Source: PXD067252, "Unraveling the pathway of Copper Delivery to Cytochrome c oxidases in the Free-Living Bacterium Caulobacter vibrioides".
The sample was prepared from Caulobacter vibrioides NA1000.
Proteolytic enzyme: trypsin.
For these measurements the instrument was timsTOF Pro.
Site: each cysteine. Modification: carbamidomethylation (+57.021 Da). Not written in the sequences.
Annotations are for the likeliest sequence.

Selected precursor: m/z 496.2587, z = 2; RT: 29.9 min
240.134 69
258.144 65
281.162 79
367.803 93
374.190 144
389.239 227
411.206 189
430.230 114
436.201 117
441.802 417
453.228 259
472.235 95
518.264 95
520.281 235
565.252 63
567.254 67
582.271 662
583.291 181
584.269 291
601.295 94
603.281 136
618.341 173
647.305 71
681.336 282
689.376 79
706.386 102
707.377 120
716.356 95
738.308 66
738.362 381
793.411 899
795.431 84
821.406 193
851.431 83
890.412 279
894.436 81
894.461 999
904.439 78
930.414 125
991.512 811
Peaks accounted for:
y3: 389.24
y7: 821.41
y7^2: 411.21
b6: 603.28
b7: 716.36
y2-18: 258.14
p: 991.51
Call: VALM(ox)DGLEK (90%)
Mods: oxidation on M4; Theoretical neutral mass: 990.5056 Da; Precursor mass error: -2.8 ppm; Explained intensity: 20%; Protein match: Penicillin-binding protein 1A (pbpY, A0A0H3C958); Position in protein: 311-319; Taxon: Caulobacter vibrioides; Measured neutral mass: 990.503 Da